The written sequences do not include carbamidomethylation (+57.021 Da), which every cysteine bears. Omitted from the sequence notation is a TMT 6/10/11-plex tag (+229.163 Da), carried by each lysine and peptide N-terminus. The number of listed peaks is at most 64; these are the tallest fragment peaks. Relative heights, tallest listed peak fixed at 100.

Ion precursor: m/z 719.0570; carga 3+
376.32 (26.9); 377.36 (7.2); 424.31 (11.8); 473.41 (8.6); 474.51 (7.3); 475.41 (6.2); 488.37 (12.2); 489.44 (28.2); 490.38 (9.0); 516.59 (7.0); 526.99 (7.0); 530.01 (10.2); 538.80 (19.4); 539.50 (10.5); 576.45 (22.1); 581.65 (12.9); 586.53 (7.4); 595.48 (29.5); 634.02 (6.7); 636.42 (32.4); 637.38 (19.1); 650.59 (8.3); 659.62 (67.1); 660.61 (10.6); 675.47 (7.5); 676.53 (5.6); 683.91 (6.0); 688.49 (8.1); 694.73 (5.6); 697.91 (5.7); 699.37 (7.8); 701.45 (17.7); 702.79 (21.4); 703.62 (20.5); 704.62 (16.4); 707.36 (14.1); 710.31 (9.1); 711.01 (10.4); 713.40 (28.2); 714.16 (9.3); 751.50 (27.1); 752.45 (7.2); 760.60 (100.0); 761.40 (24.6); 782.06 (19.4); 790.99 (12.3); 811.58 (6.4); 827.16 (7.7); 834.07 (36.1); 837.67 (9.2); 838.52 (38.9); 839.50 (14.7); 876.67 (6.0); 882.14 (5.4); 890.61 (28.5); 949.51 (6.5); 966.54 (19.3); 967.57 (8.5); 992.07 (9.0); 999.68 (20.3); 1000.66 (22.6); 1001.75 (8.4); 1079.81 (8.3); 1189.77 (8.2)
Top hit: RCTAEQTLQSDFLK
Estimated confidence: near certain
PTMs: only the fixed ones
Elemental formula: C87[13C]8H157N23[15N]2O29S
Calculated monoisotopic mass: 2154.1509 Da
Mass error: -0.8 ppm
Intensity explained: 61%
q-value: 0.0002
Measured neutral mass: 2154.149 Da
Marked peaks: [(376.32, "y1+"), (489.44, "y2+"), (636.42, "y3+"), (751.50, "y4+"), (838.52, "y5+"), (966.54, "y6+"), (1079.81, "y7+"), (424.31, "b5++"), (488.37, "b6++"), (538.80, "b7++"), (1189.77, "b8+"), (595.48, "b8++"), (659.62, "b9++"), (702.79, "b10++"), (760.60, "b11++"), (834.07, "b12++"), (890.61, "b13++"), (949.51, "y6-NH3+"), (876.67, "y13-H2O++"), (530.01, "b7-H2O++"), (586.53, "b8-H2O++"), (650.59, "b9-H2O++"), (713.40, "parent-H2O+++"), (377.36, "y1+ isotope"), (490.38, "y2+ isotope"), (752.45, "y4+ isotope"), (839.50, "y5+ isotope"), (967.57, "y6+ isotope")]

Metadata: Sampled organism(s): Homo sapiens. Enzyme used for proteolysis: trypsin. Instrument: Orbitrap Fusion Lumos, CID. Fragment m/z values are accurate only to about 0.5.